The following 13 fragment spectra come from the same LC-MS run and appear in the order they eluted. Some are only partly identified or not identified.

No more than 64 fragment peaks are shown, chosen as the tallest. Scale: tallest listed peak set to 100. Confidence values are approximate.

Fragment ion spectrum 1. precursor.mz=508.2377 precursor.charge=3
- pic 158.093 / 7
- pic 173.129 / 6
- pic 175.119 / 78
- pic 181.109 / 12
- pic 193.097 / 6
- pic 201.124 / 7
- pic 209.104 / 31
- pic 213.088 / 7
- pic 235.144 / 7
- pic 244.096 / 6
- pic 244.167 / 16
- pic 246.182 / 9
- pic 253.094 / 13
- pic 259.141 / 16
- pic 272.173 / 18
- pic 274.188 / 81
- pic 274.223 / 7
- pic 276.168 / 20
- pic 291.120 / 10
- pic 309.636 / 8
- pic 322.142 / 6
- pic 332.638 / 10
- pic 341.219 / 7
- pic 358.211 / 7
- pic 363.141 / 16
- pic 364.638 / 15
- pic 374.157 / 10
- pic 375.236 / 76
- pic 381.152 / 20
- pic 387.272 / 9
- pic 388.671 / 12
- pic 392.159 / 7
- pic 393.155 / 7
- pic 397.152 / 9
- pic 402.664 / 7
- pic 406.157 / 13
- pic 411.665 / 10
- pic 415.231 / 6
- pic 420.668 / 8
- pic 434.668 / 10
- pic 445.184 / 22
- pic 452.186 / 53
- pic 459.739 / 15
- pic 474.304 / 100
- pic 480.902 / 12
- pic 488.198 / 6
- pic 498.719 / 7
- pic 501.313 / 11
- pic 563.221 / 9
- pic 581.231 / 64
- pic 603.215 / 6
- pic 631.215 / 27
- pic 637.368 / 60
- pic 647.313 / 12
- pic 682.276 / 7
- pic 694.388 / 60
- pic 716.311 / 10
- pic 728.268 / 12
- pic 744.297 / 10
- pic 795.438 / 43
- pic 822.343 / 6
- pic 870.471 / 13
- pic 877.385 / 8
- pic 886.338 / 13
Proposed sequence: HAD[+57.0215]AEM[+15.9949]TGYVVTR (favoured, 65%) or [+57.0215]-HADAEM[+15.9949]TGYVVTR (outside chance, 5%)
Annotation under the best match:
- y1-NH3, 158.093
- int(VT-CO), 173.129
- y1, 175.119
- a2, 181.109
- int(VT), 201.124
- b2, 209.104
- int(AD[+57.0215]), 244.096
- y2-NH3, 259.141
- y2, 276.168
- b5 2+, 291.120
- int(TGY), 322.142
- y3-NH3, 358.211
- b3-H2O, 363.141
- b6 2+, 364.638
- y3, 375.236
- b3, 381.152
- b7-H2O 2+, 406.157
- b8-H2O 2+, 434.668
- b4, 452.186
- y4, 474.304
- b5-H2O, 563.221
- b5, 581.231
- y5, 637.368
- y6, 694.388
- b6, 728.268
- y7, 795.438
- b8-CH4SO, 822.343
- b8, 886.338

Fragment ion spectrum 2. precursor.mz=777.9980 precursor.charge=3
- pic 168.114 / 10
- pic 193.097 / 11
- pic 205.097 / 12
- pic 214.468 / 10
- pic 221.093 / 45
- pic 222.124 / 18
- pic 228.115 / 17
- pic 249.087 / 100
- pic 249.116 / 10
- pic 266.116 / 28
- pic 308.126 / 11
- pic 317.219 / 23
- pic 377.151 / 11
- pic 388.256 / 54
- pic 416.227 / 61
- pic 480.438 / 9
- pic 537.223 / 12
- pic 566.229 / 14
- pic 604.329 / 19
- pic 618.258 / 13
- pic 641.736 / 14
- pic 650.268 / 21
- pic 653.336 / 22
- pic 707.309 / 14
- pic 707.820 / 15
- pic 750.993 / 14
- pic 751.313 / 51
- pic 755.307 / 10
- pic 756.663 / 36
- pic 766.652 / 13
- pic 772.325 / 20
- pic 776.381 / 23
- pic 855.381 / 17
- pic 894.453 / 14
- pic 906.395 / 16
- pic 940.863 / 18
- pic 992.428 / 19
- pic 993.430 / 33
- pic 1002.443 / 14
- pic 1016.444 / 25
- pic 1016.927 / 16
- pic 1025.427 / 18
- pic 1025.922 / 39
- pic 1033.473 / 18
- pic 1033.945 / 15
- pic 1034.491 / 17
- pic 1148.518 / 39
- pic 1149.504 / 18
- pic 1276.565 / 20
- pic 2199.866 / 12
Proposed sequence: KDQGGYTM[+15.9949]HQDQEGDTDAGLK with a sodium ion in place of a proton (+21.982 Da) (unlocalised) (probable, 90%)
Annotation:
- int(GY-CO), 193.097
- int(GY), 221.093
- b2-NH3, 249.087
- b2, 266.116
- y3, 317.219
- y4, 388.256
- y6, 604.329
- b11-NH3 2+, 641.736
- b11 2+, 650.268
- y13 2+, 707.309
- b7-NH3, 755.307
- precursor-CH4SO 3+, 756.663
- b7, 772.325
- y8, 776.381
- b9-CH4SO, 992.428
- y10-NH3, 1016.444
- y19-NH3 2+, 1025.427
- y19-NH3 2+ isotope, 1025.922
- y10, 1033.473
- y19 2+, 1033.945
- y11, 1148.518
- y12, 1276.565

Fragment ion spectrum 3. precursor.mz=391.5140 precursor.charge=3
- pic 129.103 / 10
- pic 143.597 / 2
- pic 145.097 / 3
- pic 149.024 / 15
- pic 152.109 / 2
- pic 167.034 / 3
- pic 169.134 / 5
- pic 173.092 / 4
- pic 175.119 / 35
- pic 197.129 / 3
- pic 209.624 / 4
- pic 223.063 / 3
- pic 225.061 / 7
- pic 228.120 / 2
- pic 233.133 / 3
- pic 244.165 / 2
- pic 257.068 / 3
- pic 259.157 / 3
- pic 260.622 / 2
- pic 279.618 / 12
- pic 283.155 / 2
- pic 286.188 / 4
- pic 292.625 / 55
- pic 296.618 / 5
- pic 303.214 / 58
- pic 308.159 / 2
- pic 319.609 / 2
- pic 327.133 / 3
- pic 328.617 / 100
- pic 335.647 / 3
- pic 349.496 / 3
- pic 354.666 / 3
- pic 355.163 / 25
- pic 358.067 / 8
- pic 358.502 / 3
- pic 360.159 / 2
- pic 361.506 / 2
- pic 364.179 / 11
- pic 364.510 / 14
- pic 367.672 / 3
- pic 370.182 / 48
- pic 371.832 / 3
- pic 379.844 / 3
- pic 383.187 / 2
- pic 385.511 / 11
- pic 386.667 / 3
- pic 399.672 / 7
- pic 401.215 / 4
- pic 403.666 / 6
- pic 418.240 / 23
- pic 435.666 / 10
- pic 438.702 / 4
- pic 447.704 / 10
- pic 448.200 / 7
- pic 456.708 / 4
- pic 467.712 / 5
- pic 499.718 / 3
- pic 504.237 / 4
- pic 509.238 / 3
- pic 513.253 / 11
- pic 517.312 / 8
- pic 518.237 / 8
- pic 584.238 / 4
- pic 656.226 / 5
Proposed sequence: M[+15.9949]LELDVDKR, carrying a calcium ion in place of two protons (+37.947 Da) at an undetermined site (probable, 90%)
Annotation:
- y2-NH3 2+, 143.597
- y2 2+, 152.109
- y1, 175.119
- b2-CH4SO, 197.129
- y3 2+, 209.624
- a2, 233.133
- y4 2+, 259.157
- y2-NH3, 286.188
- y2, 303.214
- y5-NH3 2+, 327.133
- y5 2+, 335.647
- precursor-CH4SO 3+, 370.182
- y6-H2O 2+, 383.187
- precursor-H2O 3+, 385.511
- y3-NH3, 401.215
- y3, 418.240
- y7-H2O 2+, 447.704
- y7-NH3 2+, 448.200
- y7 2+, 456.708
- b8 2+, 499.718
- y8-H2O 2+, 504.237
- y8 2+, 513.253
- y4, 517.312
- b5, 656.226

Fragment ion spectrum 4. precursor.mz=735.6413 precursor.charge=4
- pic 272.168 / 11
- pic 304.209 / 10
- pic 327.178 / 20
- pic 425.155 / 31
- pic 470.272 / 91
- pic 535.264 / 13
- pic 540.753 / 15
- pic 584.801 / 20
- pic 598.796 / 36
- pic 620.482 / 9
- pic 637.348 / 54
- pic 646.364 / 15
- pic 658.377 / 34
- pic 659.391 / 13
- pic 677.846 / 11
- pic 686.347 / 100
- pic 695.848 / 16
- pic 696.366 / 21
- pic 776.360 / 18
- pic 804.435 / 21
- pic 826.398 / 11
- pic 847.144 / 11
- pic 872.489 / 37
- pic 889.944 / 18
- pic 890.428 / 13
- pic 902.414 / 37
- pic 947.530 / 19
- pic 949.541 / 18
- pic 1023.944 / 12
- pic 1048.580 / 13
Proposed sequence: C[+57.0215]GSKD[+57.0215]NIKHVPGGGSVQIVYKPVDLSK (outside chance, 10%) or C[+57.0215]GSKDNIKH[+57.0215]VPGGGSVQIVYKPVDLSK (outside chance, 10%) or C[+57.0215]GSK[+57.0215]DNIKHVPGGGSVQIVYKPVDLSK (outside chance, 10%) or C[+57.0215]GSKDNIK[+57.0215]HVPGGGSVQIVYKPVDLSK (outside chance, 10%)
Annotation under the best match:
- b9-NH3 2+, 540.753
- b10 2+, 598.796
- y6, 658.377
- b15 2+, 776.360
- y17 2+, 872.489
- b17 2+, 889.944
- y8, 949.541

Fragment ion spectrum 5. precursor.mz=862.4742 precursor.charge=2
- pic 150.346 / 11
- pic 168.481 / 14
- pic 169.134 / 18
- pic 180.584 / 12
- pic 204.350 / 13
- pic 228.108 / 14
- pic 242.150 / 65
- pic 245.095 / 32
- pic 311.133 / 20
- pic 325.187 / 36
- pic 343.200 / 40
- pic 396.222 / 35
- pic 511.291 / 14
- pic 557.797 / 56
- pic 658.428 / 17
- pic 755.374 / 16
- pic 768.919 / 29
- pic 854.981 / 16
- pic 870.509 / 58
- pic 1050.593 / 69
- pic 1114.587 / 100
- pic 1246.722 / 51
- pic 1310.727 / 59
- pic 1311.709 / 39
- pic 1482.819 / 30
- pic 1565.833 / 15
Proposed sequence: LQTAPVPM[+15.9949]PDLK[+57.0215]NVK (uncertain, 60%) or LQTAPVP[+15.9949]MPDLK[+57.0215]NVK (outside chance, 5%)
Annotation under the best match:
- b2, 242.150
- int(PM[+15.9949]), 245.095
- b3-H2O, 325.187
- b3, 343.200
- b4-H2O, 396.222
- b5, 511.291
- y9 2+, 557.797
- y5, 658.428
- y7, 870.509
- y9, 1114.587
- y11-CH4SO, 1246.722
- y11, 1310.727
- y13, 1482.819

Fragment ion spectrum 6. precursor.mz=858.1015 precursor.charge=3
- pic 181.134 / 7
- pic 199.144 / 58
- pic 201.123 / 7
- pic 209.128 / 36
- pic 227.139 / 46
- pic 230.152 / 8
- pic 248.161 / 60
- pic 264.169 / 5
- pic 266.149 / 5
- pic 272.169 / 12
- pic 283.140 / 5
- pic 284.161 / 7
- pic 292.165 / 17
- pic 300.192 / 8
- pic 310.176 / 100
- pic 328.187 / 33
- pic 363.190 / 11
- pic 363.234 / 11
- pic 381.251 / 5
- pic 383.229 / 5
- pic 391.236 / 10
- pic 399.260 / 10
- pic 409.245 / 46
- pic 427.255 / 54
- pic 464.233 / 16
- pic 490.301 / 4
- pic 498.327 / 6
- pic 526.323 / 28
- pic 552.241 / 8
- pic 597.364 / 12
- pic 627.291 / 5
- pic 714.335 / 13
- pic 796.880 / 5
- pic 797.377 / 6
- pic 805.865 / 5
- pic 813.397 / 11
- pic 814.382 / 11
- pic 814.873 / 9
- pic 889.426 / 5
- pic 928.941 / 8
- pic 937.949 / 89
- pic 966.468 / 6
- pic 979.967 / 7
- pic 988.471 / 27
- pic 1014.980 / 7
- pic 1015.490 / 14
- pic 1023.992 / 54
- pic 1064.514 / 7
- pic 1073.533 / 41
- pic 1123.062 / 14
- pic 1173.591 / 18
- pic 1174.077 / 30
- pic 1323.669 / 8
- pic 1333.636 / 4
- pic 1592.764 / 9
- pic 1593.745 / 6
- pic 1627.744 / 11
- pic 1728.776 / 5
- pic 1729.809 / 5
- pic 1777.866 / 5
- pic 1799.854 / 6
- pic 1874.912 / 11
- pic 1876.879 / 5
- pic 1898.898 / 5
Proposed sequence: [+26.0157]-VTTVVATPGQGPDRPQEVSYTDTK (probable, 90%)
Monoisotopic mass: 2571.2817 Da
Stretches of unproven order: V1-T2, G9-Q10, G11-D13, R14-E17, T23-K24
Annotation:
- a2, 199.144
- int(TV), 201.123
- b2-H2O, 209.128
- b2, 227.139
- y2-H2O, 230.152
- y2, 248.161
- int(PGQ), 283.140
- a3, 300.192
- b3-H2O, 310.176
- b3, 328.187
- y3, 363.190
- a4, 399.260
- b4-H2O, 409.245
- b4, 427.255
- y4, 464.233
- a5, 498.327
- b5, 526.323
- int(PGQGPD), 552.241
- b6, 597.364
- y5, 627.291
- y6, 714.335
- y14 2+, 796.880
- y14 2+ isotope, 797.377
- y7, 813.397
- y16 2+, 889.426
- y17-H2O 2+, 928.941
- y17 2+, 937.949
- y18-NH3 2+, 979.967
- y18 2+, 988.471
- y19-H2O 2+, 1014.980
- y19-NH3 2+, 1015.490
- y19 2+, 1023.992
- y20-H2O 2+, 1064.514
- y20 2+, 1073.533
- y21 2+, 1123.062
- y22 2+, 1173.591
- y11, 1323.669
- y14, 1592.764
- y16, 1777.866
- y17, 1874.912

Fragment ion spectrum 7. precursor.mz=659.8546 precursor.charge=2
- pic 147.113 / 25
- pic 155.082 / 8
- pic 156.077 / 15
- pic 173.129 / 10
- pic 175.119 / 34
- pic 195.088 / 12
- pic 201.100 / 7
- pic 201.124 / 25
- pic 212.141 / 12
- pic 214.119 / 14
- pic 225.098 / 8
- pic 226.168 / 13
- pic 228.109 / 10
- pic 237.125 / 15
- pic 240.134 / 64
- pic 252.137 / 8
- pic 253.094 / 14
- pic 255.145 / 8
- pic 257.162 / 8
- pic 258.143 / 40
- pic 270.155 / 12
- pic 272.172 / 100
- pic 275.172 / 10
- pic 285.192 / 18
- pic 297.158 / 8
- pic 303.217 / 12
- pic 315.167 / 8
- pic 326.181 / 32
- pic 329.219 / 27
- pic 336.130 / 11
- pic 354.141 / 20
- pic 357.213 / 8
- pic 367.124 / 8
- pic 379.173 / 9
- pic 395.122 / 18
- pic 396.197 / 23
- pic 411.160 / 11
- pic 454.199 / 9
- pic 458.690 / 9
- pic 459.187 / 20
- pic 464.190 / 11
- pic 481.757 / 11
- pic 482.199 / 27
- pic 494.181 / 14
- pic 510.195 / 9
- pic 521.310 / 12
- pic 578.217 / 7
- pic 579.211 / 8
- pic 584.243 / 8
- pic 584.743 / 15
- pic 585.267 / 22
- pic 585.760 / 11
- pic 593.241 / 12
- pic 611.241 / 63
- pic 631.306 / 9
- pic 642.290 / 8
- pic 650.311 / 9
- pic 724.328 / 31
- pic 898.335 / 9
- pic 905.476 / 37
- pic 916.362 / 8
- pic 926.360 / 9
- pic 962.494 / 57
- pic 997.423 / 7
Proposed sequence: VTGVPGTE[+57.0215]FVQK (favoured, 65%)
Annotation:
- y1, 147.113
- a2, 173.129
- b2, 201.124
- b3-H2O, 240.134
- y2-H2O, 257.162
- b3, 258.143
- y2, 275.172
- a4, 329.219
- b4, 357.213
- y6-NH3 2+, 396.197
- y8 2+, 481.757
- y4, 521.310
- y8, 962.494

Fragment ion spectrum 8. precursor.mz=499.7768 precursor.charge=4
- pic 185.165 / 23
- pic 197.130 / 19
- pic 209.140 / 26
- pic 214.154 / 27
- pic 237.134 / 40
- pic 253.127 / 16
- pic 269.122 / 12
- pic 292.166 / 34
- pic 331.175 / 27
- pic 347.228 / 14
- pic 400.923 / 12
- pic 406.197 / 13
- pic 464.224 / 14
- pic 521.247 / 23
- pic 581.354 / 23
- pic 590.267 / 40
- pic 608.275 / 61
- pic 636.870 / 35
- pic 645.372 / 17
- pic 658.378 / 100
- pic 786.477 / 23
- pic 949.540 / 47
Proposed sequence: HVP[+15.9949]GGGSVQIVYKPVDLSK (favoured, 70%)
Annotation:
- int(PV), 197.130
- a2, 209.140
- b2, 237.134
- int(YK), 292.166
- y3, 347.228
- b5, 464.224
- b6, 521.247
- y10 2+, 581.354
- b7-H2O, 590.267
- b7, 608.275
- y11-NH3 2+, 636.870
- y11 2+, 645.372
- y6, 658.378
- y7, 786.477
- y8, 949.540

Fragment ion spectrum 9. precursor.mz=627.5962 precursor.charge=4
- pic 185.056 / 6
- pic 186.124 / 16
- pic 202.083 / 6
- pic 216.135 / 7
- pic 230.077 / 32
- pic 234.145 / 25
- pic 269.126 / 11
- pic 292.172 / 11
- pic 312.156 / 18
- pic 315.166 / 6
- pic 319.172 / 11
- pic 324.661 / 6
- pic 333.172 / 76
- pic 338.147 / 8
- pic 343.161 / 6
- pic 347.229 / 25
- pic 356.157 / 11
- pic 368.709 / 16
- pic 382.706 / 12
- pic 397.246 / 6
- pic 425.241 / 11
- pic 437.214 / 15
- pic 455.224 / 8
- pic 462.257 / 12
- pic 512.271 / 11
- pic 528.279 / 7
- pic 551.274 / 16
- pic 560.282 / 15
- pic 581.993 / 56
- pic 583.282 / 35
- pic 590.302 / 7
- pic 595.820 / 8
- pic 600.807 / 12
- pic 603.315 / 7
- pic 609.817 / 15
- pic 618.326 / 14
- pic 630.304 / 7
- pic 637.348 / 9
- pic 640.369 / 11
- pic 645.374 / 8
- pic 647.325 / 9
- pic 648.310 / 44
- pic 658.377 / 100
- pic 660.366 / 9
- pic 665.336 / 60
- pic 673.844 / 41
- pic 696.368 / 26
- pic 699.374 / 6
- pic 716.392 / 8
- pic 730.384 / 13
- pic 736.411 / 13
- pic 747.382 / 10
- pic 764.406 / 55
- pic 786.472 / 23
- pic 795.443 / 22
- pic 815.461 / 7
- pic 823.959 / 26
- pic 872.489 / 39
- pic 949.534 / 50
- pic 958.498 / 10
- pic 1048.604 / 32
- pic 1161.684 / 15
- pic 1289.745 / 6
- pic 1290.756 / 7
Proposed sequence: DNIK[+57.0215]HVPGGGSVQIVYKPVDLSK (favoured, 65%) or DNIKH[+57.0215]VPGGGSVQIVYKPVDLSK (outside chance, 20%)
Annotation under the best match:
- a2, 202.083
- y2-H2O, 216.135
- b2, 230.077
- y2, 234.145
- int(PGGG), 269.126
- int(PVD), 312.156
- a3, 315.166
- b5-NH3 2+, 324.661
- b5 2+, 333.172
- b3, 343.161
- y3, 347.229
- int(PGGGS), 356.157
- b6 2+, 382.706
- int(PVDL), 425.241
- int(PGGGSV), 455.224
- y4, 462.257
- int(PVDLS), 512.271
- b4, 528.279
- b11-H2O 2+, 551.274
- b11 2+, 560.282
- y17 3+, 581.993
- b12-H2O 2+, 600.807
- b12 2+, 609.817
- y6-H2O, 640.369
- y11 2+, 645.374
- b5-H2O, 647.325
- b5-NH3, 648.310
- y6, 658.377
- b5, 665.336
- b13 2+, 673.844
- b14 2+, 730.384
- a6, 736.411
- b6-NH3, 747.382
- b6, 764.406
- y7, 786.472
- y15 2+, 795.443
- y16 2+, 823.959
- y17 2+, 872.489
- y8, 949.534
- y9, 1048.604
- y10, 1161.684
- y11, 1289.745
- y11 isotope, 1290.756

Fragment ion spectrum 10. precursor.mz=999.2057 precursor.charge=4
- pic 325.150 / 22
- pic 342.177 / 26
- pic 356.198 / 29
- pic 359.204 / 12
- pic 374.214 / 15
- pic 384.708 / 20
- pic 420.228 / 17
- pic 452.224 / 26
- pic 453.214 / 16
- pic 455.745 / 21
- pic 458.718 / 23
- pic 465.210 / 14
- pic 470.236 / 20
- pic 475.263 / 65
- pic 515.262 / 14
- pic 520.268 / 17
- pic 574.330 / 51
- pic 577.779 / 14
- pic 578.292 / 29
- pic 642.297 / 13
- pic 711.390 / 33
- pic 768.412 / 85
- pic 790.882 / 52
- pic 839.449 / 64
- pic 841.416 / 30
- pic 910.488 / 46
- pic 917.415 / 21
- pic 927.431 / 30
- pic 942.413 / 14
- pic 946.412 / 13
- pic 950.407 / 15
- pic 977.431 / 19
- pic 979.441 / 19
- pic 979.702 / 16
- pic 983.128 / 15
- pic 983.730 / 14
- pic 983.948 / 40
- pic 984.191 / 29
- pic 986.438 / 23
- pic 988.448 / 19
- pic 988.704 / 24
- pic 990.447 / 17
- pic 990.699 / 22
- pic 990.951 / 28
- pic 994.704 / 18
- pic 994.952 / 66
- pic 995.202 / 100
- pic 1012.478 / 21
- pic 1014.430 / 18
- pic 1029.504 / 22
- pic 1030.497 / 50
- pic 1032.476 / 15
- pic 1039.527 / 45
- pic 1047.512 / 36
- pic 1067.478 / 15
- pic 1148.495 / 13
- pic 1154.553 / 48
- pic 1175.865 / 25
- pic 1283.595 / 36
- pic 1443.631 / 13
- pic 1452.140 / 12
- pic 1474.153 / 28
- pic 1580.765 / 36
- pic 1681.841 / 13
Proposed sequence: QAAAQPHTEIPEGTTAEEAGIGDTPSLEDEAAGHVTQAR + a calcium ion in place of two protons (+37.947 Da) (site open) (probable, 90%)
Annotation:
- b4-NH3, 325.150
- b4, 342.177
- y6 2+, 356.198
- y3, 374.214
- y7 2+, 384.708
- y8 2+, 420.228
- b5-H2O, 452.224
- b5-NH3, 453.214
- y9 2+, 455.745
- b9-H2O 2+, 458.718
- int(PHTE), 465.210
- b5, 470.236
- y4, 475.263
- b10-H2O 2+, 515.262
- y10 2+, 520.268
- y5, 574.330
- y11 2+, 577.779
- int(PHTEI), 578.292
- y12 2+, 642.297
- y6, 711.390
- y7, 768.412
- y15 2+, 790.882
- y8, 839.449
- y16 2+, 841.416
- y9, 910.488
- b9-NH3, 917.415
- y18 2+, 927.431
- b18 2+, 950.407
- precursor-H2O 4+, 994.704
- precursor-NH3 4+, 994.952
- precursor-NH3 4+ isotope, 995.202
- y20 2+, 1012.478
- b20 2+, 1014.430
- b10-H2O, 1029.504
- b10-NH3, 1030.497
- y10, 1039.527
- b10, 1047.512
- b23-NH3 2+, 1148.495
- y11, 1154.553
- y12, 1283.595
- y29 2+, 1474.153
- y15, 1580.765

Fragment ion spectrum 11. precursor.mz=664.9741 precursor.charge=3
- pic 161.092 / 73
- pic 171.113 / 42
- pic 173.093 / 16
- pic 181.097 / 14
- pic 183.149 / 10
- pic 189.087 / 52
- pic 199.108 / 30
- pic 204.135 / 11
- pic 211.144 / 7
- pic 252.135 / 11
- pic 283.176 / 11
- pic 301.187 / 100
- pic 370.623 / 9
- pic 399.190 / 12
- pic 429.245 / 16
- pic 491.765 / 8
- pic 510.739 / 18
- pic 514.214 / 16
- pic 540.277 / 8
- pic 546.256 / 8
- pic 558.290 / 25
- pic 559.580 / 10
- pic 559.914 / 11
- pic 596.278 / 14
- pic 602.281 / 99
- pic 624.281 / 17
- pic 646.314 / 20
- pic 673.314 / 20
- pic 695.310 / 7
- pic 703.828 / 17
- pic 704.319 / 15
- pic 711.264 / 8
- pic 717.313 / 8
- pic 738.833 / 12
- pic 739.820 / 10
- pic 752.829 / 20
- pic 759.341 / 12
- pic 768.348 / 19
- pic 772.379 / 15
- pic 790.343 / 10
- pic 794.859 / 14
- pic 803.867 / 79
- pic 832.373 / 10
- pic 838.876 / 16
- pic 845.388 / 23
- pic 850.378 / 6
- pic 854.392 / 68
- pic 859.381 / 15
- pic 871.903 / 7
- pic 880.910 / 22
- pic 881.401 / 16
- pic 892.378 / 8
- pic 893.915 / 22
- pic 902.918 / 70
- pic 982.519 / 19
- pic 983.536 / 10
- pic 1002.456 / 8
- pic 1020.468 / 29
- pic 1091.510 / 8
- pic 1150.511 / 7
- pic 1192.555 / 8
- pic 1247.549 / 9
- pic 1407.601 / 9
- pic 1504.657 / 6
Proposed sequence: STPTAEDVTAPLVDEGAPGK with a calcium ion in place of two protons (+37.947 Da) (unlocalised) (probable, 90%)
Annotation:
- a2, 161.092
- int(TP-CO), 171.113
- int(TA), 173.093
- int(TP-H2O), 181.097
- int(PL-CO), 183.149
- b2, 189.087
- int(TP), 199.108
- y2, 204.135
- int(PL), 211.144
- y3-H2O, 283.176
- y3, 301.187
- int(PTAE), 399.190
- y5, 429.245
- y10 2+, 510.739
- int(PTAED), 514.214
- y6-H2O, 540.277
- y11 2+, 546.256
- y6, 558.290
- y18 3+, 602.281
- y13 2+, 646.314
- y14-NH3 2+, 695.310
- y14 2+, 703.828
- y7, 711.264
- y15-H2O 2+, 759.341
- y15 2+, 768.348
- y16-H2O 2+, 794.859
- y16 2+, 803.867
- y17-H2O 2+, 845.388
- y17 2+, 854.392
- y18-H2O 2+, 893.915
- y18 2+, 902.918
- y10-H2O, 1002.456
- y10, 1020.468
- y11, 1091.510
- y12, 1192.555

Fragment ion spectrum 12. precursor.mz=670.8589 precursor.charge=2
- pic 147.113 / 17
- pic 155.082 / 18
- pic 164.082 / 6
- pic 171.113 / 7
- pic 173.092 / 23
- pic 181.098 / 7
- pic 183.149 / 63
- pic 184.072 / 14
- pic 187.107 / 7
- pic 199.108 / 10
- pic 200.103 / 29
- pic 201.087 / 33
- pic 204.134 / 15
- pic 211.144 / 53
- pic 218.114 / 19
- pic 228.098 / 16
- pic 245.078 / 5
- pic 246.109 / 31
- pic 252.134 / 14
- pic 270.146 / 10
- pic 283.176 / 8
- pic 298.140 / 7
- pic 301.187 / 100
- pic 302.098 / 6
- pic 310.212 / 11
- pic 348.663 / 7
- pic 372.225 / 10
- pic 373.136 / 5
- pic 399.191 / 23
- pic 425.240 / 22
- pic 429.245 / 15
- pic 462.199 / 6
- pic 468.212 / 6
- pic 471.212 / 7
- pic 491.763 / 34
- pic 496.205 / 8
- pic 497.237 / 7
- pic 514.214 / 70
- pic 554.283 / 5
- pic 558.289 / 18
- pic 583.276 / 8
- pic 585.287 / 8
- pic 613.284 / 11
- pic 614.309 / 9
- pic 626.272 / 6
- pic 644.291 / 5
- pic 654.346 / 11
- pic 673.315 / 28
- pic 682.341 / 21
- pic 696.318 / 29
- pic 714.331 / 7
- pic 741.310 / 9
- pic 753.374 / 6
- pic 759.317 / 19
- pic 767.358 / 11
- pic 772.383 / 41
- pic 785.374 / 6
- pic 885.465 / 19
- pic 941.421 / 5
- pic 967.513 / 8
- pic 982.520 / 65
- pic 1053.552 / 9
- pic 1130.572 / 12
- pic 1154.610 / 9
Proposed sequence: not identified

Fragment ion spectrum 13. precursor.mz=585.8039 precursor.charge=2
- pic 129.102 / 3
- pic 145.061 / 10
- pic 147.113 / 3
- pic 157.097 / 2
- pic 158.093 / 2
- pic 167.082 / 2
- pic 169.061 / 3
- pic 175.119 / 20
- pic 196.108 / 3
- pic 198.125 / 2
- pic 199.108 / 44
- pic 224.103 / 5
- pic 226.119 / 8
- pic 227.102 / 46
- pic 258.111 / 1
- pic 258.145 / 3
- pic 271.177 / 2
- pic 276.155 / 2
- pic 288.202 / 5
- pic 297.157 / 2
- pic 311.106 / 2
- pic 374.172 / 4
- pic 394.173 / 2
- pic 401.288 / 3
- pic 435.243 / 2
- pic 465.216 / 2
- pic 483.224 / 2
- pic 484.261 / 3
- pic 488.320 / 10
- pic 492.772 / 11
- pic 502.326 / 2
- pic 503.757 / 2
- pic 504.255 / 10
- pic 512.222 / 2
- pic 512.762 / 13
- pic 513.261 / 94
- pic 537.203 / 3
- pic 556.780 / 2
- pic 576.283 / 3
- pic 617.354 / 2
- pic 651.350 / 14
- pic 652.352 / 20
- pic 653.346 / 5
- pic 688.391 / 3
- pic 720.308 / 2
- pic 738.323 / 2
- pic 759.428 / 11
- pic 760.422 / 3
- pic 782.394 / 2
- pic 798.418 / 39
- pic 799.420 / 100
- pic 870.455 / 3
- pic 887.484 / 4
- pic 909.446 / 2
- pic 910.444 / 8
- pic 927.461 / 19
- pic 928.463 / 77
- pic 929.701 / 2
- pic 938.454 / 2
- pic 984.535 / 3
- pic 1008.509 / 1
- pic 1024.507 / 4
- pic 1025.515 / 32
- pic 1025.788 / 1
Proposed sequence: [+27.9949]-ASPQAADLLEK (outside chance, 30%) or AS[+27.9949]PQAADLLEK (outside chance, 10%)
Annotation under the best match:
- y1-H2O, 129.102
- y1, 147.113
- b2-H2O, 169.061
- y2-H2O, 258.145
- y2, 276.155
- b4-H2O, 394.173
- y8-H2O 2+, 435.243
- b5-H2O, 465.216
- b5, 483.224
- y9-NH3 2+, 484.261
- y9 2+, 492.772
- y4, 502.326
- y5, 617.354
- y6, 688.391
- y7, 759.428
- y8-NH3, 870.455
- y8, 887.484
- y9, 984.535
- b10, 1024.507

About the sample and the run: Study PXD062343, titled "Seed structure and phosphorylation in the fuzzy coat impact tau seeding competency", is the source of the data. The analysed material came from Homo sapiens. In vitro kinase reaction (2.5 h, 30 °C); SDS-PAGE band excised, reduced, alkylated, in-gel trypsin digest; nano C18 LC (30 min gradient) on Orbitrap Exploris 480, DDA with HCD; phosphosite search with Proteome Discoverer. Recorded for this sample: treatment: GSK3 beta + SAPK4 (MAPK13) + CK1 delta kinases. Enzymatic digestion was performed using trypsin. Peptides were fragmented with HCD and the spectra were recorded on Orbitrap Exploris 480.